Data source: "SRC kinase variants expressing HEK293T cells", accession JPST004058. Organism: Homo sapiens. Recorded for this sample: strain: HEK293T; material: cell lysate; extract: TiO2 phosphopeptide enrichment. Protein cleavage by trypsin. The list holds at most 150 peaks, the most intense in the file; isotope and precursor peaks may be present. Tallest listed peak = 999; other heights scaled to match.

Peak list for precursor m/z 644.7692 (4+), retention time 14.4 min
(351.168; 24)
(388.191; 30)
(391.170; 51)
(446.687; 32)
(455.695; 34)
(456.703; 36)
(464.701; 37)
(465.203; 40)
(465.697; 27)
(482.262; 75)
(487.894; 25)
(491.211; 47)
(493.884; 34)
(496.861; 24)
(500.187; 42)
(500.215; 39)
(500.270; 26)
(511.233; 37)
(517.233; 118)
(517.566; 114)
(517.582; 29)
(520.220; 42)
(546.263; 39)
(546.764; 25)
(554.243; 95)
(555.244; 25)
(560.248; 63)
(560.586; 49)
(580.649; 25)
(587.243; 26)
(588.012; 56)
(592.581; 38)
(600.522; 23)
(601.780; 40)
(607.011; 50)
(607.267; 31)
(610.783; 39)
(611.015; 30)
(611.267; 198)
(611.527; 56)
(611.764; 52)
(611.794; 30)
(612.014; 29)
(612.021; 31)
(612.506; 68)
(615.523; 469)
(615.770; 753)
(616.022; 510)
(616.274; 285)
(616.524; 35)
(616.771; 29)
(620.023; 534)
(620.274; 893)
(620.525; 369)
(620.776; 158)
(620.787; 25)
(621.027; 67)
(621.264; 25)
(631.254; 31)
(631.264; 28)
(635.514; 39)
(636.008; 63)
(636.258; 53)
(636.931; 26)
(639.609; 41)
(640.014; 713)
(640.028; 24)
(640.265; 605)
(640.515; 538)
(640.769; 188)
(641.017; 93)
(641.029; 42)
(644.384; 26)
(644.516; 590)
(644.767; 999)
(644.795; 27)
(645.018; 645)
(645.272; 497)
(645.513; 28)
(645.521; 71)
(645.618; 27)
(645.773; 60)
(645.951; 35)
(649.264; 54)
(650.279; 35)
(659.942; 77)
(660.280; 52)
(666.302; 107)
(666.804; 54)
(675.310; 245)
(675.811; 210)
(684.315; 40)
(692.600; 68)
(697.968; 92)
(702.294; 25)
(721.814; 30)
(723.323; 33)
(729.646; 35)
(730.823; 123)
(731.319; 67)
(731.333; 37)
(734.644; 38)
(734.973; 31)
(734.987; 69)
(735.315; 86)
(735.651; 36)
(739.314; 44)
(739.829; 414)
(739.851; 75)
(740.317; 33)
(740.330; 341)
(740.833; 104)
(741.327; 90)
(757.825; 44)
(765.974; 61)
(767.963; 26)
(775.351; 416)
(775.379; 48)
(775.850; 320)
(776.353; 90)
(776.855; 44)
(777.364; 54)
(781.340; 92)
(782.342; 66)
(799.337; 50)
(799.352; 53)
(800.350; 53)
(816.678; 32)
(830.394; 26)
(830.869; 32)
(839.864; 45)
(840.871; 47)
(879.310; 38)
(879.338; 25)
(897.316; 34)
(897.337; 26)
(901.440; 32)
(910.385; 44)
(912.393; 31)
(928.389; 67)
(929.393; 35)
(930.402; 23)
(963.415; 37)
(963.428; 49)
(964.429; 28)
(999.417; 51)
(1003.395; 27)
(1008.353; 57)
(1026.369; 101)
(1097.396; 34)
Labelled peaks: [(620.274, "parent-98^4+"), (640.265, "parent-18^4+"), (640.515, "parent-18^4+ 13C"), (775.351, "y12^2+"), (739.829, "y11^2+"), (620.525, "parent-98^4+ 13C"), (740.330, "y11^2+ 13C"), (775.850, "y12^2+ 13C"), (675.310, "y10^2+"), (675.811, "y10^2+ 13C"), (640.769, "parent-18^4+ 13C2"), (620.776, "parent-98^4+ 13C2"), (730.823, "y11-18^2+"), (517.233, "y12^3+"), (517.566, "y12^3+ 13C"), (666.302, "y10-18^2+"), (740.833, "y11^2+ 13C2"), (641.017, "parent-18^4+ 13C3"), (776.353, "y12^2+ 13C2"), (731.319, "y11-18^2+ 13C"), (621.027, "parent-98^4+ 13C3"), (560.248, "y13^3+"), (666.804, "y10-18^2+ 13C"), (560.586, "y13^3+ 13C"), (839.864, "y13^2+"), (776.855, "y12^2+ 13C3"), (601.780, "y9-18^2+"), (610.783, "y9^2+"), (546.263, "y8^2+"), (830.869, "y13-18^2+"), (546.764, "y8^2+ 13C")]
Proposed sequence: S(ph)T(ph)HALDLEAEEERTRLC(cam)DDR - highly likely
Modified residues: phosphorylation on S1, phosphorylation on T2 and carbamidomethylation on C17 | Calculated monoisotopic mass: 2575.0411 Da | Mass error: +2.5 ppm | From protein: BAH and coiled-coil domain-containing protein 1 (BAHCC1, Q9P281) | Protein positions: 745-764